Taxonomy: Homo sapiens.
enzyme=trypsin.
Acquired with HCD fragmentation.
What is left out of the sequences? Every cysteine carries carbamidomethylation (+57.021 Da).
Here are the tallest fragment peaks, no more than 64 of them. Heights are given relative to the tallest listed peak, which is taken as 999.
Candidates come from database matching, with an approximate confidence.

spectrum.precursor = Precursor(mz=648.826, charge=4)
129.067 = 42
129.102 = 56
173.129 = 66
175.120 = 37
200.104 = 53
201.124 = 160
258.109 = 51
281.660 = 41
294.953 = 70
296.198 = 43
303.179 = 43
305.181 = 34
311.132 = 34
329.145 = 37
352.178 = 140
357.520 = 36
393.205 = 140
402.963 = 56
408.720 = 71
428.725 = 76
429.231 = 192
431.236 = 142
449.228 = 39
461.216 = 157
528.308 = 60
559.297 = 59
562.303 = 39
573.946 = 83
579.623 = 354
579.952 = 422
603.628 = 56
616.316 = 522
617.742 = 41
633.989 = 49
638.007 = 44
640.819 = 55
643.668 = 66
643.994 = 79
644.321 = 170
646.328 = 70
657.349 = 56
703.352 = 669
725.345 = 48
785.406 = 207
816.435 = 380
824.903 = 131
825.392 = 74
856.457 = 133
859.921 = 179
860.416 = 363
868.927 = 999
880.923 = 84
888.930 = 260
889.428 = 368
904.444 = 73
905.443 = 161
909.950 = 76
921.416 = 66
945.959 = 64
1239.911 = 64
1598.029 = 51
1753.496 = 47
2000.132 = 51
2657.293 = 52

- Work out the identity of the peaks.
  y(1)+ +R = 175.120, y(2)+ +Q = 303.179, y(3)+ +Q = 431.236, y(4)+ +Q = 559.297, y(5)+ +G = 616.316, y(6)+ +S = 703.352, y(6)++ = 352.178, y(7)+ +L = 816.435, y(7)++ = 408.720, y(16)++ = 868.927, y(16)+++ = 579.623, y(17)++ +A = 904.444, b(2)+ +LS = 201.124, b(4)+ +LD = 429.231, b(5)+ +V = 528.308, b(6)+ +E = 657.349, b(7)+ +Q = 785.406, b(14)++ = 725.345, b(16)++ +QA = 824.903, b(17)++ +Q = 888.930, y(16)-H2O++ = 859.921, y(16)-NH3++ = 860.416, b(3)-H2O+ = 296.198, a(2)+ = 173.129, prec-H2O++++ = 644.321, int QA = 200.104, int EQ = 258.109, int EQA = 329.145, y(16)+++ isotope = 579.952, b(17)++ isotope = 889.428

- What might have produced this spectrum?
  LSLDVEQAPSGQHSQAQLSGQQQR
Est. probability: 0.99
Close rivals: none found

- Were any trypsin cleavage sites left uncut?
  None were missed.

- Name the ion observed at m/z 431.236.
  The annotation at m/z 431.236 is y(3)+, which stands for the last 3 residues (QQR), charge 1+.

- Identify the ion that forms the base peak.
  The identity of the m/z 868.927 peak is y(16)++: the last 16 residues (PSGQHSQAQLSGQQQR), charge 2+.